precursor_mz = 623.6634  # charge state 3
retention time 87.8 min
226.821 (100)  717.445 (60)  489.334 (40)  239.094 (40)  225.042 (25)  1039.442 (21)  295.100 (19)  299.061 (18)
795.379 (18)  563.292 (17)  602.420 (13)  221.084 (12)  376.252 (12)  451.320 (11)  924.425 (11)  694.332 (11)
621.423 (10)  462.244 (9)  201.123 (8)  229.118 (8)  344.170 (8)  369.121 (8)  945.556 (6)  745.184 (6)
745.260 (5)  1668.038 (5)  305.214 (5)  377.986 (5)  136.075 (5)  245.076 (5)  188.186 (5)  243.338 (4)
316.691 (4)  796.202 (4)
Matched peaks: 201.12 [internal LD-CO], 229.12 [internal LD], 245.08 [internal DE], 305.21 [whole tag], 344.17 [y2-NH3], 376.25 [b1], 462.24 [y3], 489.33 [b2], 563.29 [y4], 602.42 [b3], 694.33 [y5], 717.45 [b4], 795.38 [y6], 924.43 [y7], 945.56 [b6], 1039.44 [y8]
Sequence: (tmtpro)-ALLDIDETMTTWR (confidence 99%)
Calculated mass: 1867.9674 Da | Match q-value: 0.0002 | Protein match: Tryptophan 2,3-dioxygenase (kynA, Q6MM37) | Observed mass: 1867.968 Da

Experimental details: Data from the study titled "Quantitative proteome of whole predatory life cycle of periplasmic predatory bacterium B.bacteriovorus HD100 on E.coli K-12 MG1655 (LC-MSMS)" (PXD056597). Material from Bdellovibrio bacteriovorus HD100 was analysed. Experimental condition: strain: HD100 and K-12 MG1655; material: cell pellet; genotype: wild type; medium: Ca/HEPES buffer. Digest: trypsin. Acquired on Orbitrap Fusion Lumos.